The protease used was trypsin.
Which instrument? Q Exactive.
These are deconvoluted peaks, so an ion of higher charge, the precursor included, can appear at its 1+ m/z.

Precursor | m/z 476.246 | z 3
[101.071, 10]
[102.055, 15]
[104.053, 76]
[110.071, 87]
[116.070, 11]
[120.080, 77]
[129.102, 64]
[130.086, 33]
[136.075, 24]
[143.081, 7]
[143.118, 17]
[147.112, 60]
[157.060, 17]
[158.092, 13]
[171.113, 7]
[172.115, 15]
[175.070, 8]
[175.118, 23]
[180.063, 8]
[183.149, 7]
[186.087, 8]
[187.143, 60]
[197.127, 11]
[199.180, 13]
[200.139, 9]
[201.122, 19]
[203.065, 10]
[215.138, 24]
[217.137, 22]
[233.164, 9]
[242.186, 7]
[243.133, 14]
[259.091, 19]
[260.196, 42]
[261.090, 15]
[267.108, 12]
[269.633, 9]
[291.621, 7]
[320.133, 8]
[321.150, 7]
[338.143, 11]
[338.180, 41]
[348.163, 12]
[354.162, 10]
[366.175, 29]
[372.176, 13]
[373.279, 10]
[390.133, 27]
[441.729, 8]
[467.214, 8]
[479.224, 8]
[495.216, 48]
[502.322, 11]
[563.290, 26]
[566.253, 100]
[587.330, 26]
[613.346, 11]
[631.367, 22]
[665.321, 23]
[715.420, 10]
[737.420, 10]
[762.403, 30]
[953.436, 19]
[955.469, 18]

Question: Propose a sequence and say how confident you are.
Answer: DLHEAVMEEIIK (confident)

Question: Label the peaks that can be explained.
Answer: 566.253 is b5, 110.071 is immonium H, 104.053 is immonium M, 129.102 is y1-H2O, 187.143 is y3 2+, 147.112 is y1, 495.216 is b4, 260.196 is y2, 338.180 is a3, 130.086 is y1-NH3, 762.403 is y6, 366.175 is b3, 390.133 is int(MEE), 215.138 is int(EI-CO), 665.321 is b6, 631.367 is y5, 259.091 is int(EE), 201.122 is a2, 143.118 is int(AV-CO), 102.055 is immonium E, 261.090 is int(ME), 243.133 is int(EI), 372.176 is int(EEI), 267.108 is int(HE), 348.163 is b3-H2O, 338.143 is int(HEA), 502.322 is y4, 613.346 is y5-H2O, 354.162 is int(EEI-H2O), 373.279 is y3, 320.133 is int(HEA-H2O), 171.113 is int(AV), 242.186 is y2-H2O

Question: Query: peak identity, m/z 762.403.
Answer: The peak at m/z 762.403 is y6: the last 6 residues (MEEIIK), charge 1+.

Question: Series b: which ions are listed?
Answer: b3, b4, b5 and b6.

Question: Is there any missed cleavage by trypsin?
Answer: No.